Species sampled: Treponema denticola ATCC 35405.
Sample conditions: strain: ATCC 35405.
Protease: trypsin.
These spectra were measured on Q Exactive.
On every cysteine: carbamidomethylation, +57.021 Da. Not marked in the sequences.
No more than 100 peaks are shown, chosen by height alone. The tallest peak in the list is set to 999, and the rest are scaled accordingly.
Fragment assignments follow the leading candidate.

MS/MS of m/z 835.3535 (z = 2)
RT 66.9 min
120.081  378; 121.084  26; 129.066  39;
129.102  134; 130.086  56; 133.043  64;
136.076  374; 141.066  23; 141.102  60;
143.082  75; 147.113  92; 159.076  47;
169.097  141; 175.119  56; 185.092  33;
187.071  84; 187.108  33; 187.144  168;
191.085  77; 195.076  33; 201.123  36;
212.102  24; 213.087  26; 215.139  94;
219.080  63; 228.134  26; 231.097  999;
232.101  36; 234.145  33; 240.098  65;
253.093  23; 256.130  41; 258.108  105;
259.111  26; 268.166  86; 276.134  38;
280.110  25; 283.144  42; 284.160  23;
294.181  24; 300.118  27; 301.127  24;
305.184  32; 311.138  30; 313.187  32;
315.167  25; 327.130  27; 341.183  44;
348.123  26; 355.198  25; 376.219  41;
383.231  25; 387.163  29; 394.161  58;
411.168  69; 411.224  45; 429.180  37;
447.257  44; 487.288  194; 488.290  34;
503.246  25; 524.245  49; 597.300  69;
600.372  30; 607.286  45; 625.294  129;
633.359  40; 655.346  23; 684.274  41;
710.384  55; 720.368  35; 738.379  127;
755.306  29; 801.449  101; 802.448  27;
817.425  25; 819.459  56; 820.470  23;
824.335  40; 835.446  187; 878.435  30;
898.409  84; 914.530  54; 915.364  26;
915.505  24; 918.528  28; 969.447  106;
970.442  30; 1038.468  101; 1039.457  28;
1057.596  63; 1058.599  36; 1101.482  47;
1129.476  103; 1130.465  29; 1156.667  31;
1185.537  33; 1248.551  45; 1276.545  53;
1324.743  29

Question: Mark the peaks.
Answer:
231.097	y2 +PD
394.161	y3 +Y
215.139	b2 +TL
625.294	b6
738.379	b7 +L
898.409	b8 +C
969.447	b9 +A
1129.476	b10 +C
1276.545	b11 +F
213.087	y2-H2O
268.166	b3-H2O
355.198	b4-H2O
607.286	b6-H2O
720.368	b7-H2O
187.144	a2
597.300	a6
710.384	a7
1101.482	a10
1248.551	a11
141.066	internal AS-H2O
159.076	internal AS
253.093	internal DH
283.144	internal FY-CO
311.138	internal FY
120.081	Imm-F
133.043	Imm-C(cam)
136.076	Imm-Y
121.084	Imm-F isotope
232.101	y2 isotope
970.442	b9 isotope

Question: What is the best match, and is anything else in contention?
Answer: TLASDHLCACFYPD - secure

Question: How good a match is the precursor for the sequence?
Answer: Taking 835.3529 as the calculated m/z, the error equals +0.7 ppm.

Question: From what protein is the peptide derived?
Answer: Oligopeptide/dipeptide ABC transporter, ATP-binding protein (TDE_1271, Q73N84), residues 310 to 323.

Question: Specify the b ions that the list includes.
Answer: b2, b6, b7, b8, b9, b10 and b11.